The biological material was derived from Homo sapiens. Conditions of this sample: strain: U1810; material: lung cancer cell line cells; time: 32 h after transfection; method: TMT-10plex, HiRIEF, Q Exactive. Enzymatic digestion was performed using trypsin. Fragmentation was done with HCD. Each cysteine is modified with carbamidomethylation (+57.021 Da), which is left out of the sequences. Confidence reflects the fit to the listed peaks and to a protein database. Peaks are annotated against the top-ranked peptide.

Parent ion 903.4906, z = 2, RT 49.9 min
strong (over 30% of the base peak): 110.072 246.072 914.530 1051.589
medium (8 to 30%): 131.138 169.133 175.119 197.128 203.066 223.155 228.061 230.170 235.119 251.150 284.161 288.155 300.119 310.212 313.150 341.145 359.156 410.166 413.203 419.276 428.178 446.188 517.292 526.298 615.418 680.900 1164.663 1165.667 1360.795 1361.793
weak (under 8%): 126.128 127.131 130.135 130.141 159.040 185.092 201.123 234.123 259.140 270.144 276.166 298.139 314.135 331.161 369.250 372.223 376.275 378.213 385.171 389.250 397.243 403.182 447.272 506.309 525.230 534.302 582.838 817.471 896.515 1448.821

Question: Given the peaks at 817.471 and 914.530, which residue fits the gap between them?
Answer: The residue mass of proline (P) is 97.053, which matches the gap of 97.059.

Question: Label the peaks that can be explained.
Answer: {"175.119": "y1", "276.166": "y2", "389.250": "y3", "615.418": "y5", "817.471": "y7", "914.530": "y8", "1051.589": "y9", "526.298": "y9^2+", "1164.663": "y10", "582.838": "y10^2+", "1360.795": "y12", "680.900": "y12^2+", "159.040": "b1", "246.072": "b2", "359.156": "b3", "446.188": "b4", "259.140": "y2-17", "372.223": "y3-17", "896.515": "y8-18", "517.292": "y9-18^2+", "228.061": "b2-18", "341.145": "b3-18", "428.178": "b4-18", "525.230": "b5-18", "331.161": "a3", "169.133": "PV-28 internal", "185.092": "SP internal", "197.128": "PV internal", "201.123": "SL internal", "203.066": "SD internal", "223.155": "LH-28 internal", "235.119": "HP internal", "251.150": "LH internal", "270.144": "SLS-18 internal", "284.161": "SPV internal", "288.155": "SLS internal", "300.119": "PSD internal", "310.212": "PVL internal", "397.243": "LSPV internal", "413.203": "PSDL internal", "447.272": "PVLH internal", "110.072": "immonium H", "1165.667": "y10 M+1", "1361.793": "y12 M+1"}

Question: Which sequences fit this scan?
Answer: [Carbamyl]-DSLSPVLHPSDLILTR
Conf.: 0.99

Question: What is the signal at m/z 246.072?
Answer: For m/z 246.072, the assignment is b2: the first 2 residues (DS), charge 1+.

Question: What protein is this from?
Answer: GPN-loop GTPase 1 (GPN1, Q9HCN4), residues 311 to 326.